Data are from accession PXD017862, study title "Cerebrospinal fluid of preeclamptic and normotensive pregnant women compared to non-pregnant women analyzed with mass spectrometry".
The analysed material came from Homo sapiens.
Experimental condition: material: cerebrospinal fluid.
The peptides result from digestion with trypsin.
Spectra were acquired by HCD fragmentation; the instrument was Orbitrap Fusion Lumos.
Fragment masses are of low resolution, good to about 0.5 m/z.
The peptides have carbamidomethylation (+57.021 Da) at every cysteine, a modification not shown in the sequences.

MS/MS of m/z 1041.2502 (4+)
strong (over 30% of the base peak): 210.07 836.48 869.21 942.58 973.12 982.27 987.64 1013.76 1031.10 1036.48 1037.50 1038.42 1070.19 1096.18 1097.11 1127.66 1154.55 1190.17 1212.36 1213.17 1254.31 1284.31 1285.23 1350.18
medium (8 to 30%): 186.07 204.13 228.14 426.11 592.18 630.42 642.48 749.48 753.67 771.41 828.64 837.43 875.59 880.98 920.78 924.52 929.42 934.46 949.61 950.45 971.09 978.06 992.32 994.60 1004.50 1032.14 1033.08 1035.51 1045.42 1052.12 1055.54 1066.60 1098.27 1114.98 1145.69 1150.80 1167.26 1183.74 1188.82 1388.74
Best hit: VQWKVDN(+0.98)ALQSGNSQESVTEQDSKDSTYSLSSTLTLSK
Probability correct: 60%
Competing matches: VQ(+0.98)WKVDNALQSGNSQESVTEQDSKDSTYSLSSTLTLSK - 20%; something else - 20%
Neutral mass: 4160.972 Da
Fragment matches, assuming the first: y20²⁺ at 1096.18, y8 at 836.48, y10 at 1036.48, b2-H2O at 210.07, b8 at 942.58, y9 at 949.61, b2 at 228.14, y19²⁺ at 1045.42, b8-H2O at 924.52, b9 at 1055.54, y8+i at 837.43, y21²⁺ at 1145.69, b10 at 1183.74, y7 at 749.48